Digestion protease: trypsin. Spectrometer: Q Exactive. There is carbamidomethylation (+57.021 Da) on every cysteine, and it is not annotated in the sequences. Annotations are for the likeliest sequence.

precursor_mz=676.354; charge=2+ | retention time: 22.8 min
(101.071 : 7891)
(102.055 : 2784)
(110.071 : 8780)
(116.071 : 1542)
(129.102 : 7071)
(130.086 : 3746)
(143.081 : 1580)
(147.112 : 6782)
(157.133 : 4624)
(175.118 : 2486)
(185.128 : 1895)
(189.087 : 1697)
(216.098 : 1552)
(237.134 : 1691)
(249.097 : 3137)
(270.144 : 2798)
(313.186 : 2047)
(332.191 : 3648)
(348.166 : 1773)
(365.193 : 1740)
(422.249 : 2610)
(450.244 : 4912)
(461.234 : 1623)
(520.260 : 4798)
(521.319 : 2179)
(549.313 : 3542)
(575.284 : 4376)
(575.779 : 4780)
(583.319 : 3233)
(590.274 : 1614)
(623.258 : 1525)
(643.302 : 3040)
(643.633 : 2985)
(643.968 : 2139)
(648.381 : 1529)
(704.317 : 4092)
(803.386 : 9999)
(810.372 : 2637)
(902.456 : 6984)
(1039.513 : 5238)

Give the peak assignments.
immonium Q: 101.071
immonium E: 102.055
immonium H: 110.071
y1-H2O: 129.102
y1-NH3: 130.086
y1: 147.112
a2: 157.133
b2: 185.128
int HV: 237.134
b3: 313.186
y4: 332.191
int QHV: 365.193
a4: 422.249
b4: 450.244
y5: 461.234
y10^2+: 520.260
a5: 521.319
b5: 549.313
y11-H2O^2+: 575.284
y11-NH3^2+: 575.779
y6: 590.274
b6: 648.381
y7: 704.317
y8: 803.386
y9: 902.456
y10: 1039.513

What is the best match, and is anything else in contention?
1. AIQHVVNEEGGAK: 99%

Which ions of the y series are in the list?
y1, y4, y5, y6, y7, y8, y9 and y10.

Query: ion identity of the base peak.
The identity of the m/z 803.386 peak is y8: the last 8 residues (VNEEGGAK), charge 1+.